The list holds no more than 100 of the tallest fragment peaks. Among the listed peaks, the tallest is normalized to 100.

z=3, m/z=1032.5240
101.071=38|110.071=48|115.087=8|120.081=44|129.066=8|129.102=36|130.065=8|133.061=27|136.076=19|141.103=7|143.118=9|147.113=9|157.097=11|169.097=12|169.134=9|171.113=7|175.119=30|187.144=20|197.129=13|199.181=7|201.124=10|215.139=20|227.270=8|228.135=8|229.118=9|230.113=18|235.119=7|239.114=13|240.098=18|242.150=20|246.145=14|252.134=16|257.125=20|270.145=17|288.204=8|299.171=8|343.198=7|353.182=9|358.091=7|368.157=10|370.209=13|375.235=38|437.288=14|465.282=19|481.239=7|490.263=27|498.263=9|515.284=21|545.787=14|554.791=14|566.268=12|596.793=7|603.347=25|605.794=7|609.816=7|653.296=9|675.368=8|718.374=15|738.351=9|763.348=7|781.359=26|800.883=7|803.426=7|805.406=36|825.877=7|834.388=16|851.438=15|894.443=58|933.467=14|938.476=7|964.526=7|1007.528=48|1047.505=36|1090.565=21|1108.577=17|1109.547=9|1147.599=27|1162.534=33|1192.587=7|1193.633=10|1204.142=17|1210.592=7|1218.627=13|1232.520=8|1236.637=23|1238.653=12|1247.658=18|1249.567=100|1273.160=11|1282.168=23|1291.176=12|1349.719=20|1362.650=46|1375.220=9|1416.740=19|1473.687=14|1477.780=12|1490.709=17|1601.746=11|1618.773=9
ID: (carb)-ISNAHSQLLTQLQQQLSDNQSDIDSLR
Conf.: uncertain
Next best: none
Fragment matches:
175.12,y1
288.20,y2
375.24,y3
490.26,y4
603.35,y5
718.37,y6
805.41,y7
933.47,y8
1047.51,y9
1162.53,y10
1249.57,y11
1362.65,y12
1490.71,y13
1618.77,y14
157.10,b1
566.27,b5
653.30,b6
781.36,b7
894.44,b8
1007.53,b9
1108.58,b10
554.79,b10++
1236.64,b11
1349.72,b12
675.37,b12++
1477.78,b13
803.43,b14++
1473.69,y13-NH3
1601.75,y14-NH3
800.88,y14-H2O++
763.35,b7-H2O
1090.57,b10-H2O
545.79,b10-H2O++
1218.63,b11-H2O
609.82,b11-H2O++
129.10,a1
187.14,int(LT-CO)
197.13,int(LT-H2O)
201.12,int(LS)
215.14,int(LT)
229.12,int(DI)
230.11,int(TQ)
242.15,int(QL)
257.13,int(QQ)
343.20,int(LTQ)
370.21,int(QLQ)
101.07,imm Q
110.07,imm H

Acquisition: Digested with trypsin. Ions fragmented via HCD.